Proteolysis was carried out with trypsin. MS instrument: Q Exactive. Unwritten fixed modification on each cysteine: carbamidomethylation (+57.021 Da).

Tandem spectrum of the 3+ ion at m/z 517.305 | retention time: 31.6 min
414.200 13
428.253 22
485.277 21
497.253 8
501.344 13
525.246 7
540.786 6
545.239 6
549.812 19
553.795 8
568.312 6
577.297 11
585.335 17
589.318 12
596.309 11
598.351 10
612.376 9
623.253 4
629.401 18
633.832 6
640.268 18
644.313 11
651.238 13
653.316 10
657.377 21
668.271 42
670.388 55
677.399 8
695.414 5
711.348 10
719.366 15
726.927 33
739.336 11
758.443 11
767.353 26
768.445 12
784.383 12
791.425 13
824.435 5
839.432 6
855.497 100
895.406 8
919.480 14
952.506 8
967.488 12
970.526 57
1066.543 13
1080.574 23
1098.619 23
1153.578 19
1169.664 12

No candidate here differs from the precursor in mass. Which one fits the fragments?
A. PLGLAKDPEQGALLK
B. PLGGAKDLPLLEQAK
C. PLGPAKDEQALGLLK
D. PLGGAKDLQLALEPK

(A)
The number of matched b and y ions is 15 for A, 2 for B, 3 for C and 2 for D.

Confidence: secure
Fragment annotation: 428.253 -> y8²⁺; 501.344 -> y5; 549.812 -> y10²⁺; 553.795 -> b11²⁺; 585.335 -> y11²⁺; 589.318 -> b12²⁺; 596.309 -> internal-PEQGAL; 612.376 -> y6-NH3; 629.401 -> y6; 670.388 -> y13²⁺; 677.399 -> b7-H2O; 695.414 -> b7; 726.927 -> y14²⁺; 758.443 -> y7; 855.497 -> y8; 952.506 -> y9-H2O; 970.526 -> y9; 1098.619 -> y10; 1169.664 -> y11